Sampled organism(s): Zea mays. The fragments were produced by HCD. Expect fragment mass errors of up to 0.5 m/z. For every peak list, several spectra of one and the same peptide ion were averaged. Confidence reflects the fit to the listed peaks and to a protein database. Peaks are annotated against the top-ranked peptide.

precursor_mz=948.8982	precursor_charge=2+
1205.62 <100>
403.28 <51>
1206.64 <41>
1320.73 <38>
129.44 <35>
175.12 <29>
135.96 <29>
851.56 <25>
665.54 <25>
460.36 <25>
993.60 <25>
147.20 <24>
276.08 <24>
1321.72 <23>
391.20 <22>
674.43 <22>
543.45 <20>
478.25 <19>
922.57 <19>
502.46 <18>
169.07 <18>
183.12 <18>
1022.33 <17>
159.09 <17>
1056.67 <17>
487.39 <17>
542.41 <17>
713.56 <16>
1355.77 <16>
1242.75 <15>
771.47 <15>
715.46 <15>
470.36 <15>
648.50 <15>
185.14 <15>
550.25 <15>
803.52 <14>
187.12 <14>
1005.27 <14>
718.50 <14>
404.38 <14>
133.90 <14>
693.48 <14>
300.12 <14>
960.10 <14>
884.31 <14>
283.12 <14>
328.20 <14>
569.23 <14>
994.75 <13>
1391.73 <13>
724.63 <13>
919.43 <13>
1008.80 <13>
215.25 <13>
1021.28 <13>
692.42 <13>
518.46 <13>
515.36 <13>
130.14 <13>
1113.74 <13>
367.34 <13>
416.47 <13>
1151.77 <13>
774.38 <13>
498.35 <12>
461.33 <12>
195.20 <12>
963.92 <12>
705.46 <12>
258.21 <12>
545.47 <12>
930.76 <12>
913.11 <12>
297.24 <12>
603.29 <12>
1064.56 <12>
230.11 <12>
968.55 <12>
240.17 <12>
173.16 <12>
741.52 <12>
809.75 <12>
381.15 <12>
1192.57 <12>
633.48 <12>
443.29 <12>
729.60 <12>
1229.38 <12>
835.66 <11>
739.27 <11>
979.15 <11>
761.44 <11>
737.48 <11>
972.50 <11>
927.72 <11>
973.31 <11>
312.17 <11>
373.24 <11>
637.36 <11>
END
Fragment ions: 175.12 y1+; 403.28 y3+; 502.46 y4+; 665.54 y5+; 851.56 y6+; 922.57 y7+; 993.60 y8+; 1205.62 y10+; 1320.73 y11+; 276.08 b2+; 391.20 b3+; 478.25 b4+; 692.42 b6+; 258.21 b2-H2O+; 373.24 b3-H2O+; 761.44 a7+; 159.09 imm(W); 404.38 y3+ iso1; 994.75 y8+ iso1; 1206.64 y10+ iso1; 1321.72 y11+ iso1
Assignment: C[Carbamidomethyl]DDSVDPDAAWYVPMR
Confidence: 99%
Modifications: carbamidomethylation on C1 | Theoretical neutral mass: 1895.7818 Da